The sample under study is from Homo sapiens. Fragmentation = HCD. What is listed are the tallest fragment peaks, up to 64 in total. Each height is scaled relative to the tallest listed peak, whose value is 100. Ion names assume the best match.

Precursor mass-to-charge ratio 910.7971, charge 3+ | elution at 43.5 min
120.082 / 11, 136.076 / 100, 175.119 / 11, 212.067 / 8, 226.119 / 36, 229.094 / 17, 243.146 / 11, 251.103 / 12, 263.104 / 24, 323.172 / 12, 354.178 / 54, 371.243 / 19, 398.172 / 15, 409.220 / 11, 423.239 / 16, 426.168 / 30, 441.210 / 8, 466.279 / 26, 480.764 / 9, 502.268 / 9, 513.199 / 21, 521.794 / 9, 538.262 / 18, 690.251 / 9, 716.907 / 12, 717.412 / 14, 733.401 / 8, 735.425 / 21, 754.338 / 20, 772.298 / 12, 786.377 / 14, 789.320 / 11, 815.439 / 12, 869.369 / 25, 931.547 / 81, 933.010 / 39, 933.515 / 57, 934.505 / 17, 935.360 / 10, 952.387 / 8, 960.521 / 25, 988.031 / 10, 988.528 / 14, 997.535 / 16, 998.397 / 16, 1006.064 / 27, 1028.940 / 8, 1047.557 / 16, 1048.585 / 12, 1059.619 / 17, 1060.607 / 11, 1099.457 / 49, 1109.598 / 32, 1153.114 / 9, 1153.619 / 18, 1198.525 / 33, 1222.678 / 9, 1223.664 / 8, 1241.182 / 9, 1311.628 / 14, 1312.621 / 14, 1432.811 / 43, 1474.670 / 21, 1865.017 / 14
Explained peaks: 175.12 [y1 +R], 371.24 [y3 +PV], 735.43 [y7], 931.55 [y9 +PV], 466.28 [y9^2+], 1059.62 [y10 +Q], 1222.68 [y11 +Y], 1432.81 [y13 +PL], 716.91 [y13^2+], 1865.02 [y17], 933.01 [y17^2+], 1109.60 [y20^2+ +PQQ], 1153.11 [y21^2+ +S], 263.10 [b2 +[+42.0106]-GY], 426.17 [b3 +Y], 513.20 [b4 +S], 521.79 [y10-NH3^2+], 988.03 [y18-H2O^2+], 988.53 [y18-NH3^2+], 398.17 [a3], 226.12 [internal PQ], 251.10 [internal YS], 354.18 [internal PQQ], 441.21 [internal SPQQ], 502.27 [internal PLYQ], 538.26 [internal PQQPS], 120.08 [F immonium], 136.08 [Y immonium], 717.41 [y13^2+ isotope], 933.52 [y17^2+ isotope], 1153.62 [y21^2+ isotope]
Match: [+42.0106]-GYYSPQQPSTFPLYQPVGGIHPVR
Chance of being right: 0.90
Modifications: acetylation on the N-terminus
Formula: C128H184N32O35
Mass error: +3.4 ppm
Explained intensity: 61%
Source protein: Phospholipid scramblase 4 (PLSCR4, Q9NRQ2)
Position in protein: 59-82
Species: Homo sapiens
Residues whose order the peaks leave open: G1-Y2, P5-Q7, P8-F11, P12-L13, P16-V17, G18-H21, P22-V23